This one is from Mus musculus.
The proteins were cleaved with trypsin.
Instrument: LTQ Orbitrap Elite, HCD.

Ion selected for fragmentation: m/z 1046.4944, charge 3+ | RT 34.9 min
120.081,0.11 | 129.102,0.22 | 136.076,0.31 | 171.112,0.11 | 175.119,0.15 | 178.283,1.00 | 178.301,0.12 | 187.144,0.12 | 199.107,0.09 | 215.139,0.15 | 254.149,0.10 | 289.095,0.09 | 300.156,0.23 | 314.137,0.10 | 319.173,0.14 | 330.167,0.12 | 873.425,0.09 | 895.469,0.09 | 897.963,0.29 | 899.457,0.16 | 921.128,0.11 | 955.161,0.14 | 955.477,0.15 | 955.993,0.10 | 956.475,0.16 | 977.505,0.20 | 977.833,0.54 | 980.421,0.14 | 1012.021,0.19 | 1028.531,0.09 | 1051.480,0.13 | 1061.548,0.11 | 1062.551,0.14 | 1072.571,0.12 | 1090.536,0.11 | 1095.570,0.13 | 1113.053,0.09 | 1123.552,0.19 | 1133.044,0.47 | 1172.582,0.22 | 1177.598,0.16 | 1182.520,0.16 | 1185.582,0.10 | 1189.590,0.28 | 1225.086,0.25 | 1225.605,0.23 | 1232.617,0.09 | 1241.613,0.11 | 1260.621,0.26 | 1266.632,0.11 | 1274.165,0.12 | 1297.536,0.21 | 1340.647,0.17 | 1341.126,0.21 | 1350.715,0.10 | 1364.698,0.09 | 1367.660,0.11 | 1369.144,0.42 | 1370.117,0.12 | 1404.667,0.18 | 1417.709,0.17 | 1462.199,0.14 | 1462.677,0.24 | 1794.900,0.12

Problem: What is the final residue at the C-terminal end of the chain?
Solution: Arginine, i.e. R.

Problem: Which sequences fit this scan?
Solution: LTDAGC[+57.0215]AALGALRELQSLDMAEC[+57.0215]C[+57.0215]LVSGR (0.99)

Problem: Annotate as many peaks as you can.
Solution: y1 (175.12) | a2 (187.14) | b2 (215.14) | internal-AGC[+57.0215] (289.10) | y3 (319.17) | b3 (330.17) | b9 (873.43) | y8 (980.42) | y9 (1051.48) | y20^2 (1133.04) | y10 (1182.52) | y21^2 (1189.59) | y22^2 (1225.09) | y23^2 (1260.62) | y11 (1297.54) | y24^2 (1340.65) | y25^2 (1369.14) | y26^2 (1404.67) | y27^2 (1462.20)

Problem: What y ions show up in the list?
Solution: y1, y3, y8, y9, y10, y11, y20, y21, y22, y23, y24, y25, y26 and y27.

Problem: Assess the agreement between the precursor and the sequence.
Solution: The theoretical m/z is 1046.4997, which gives an error of -5.1 ppm.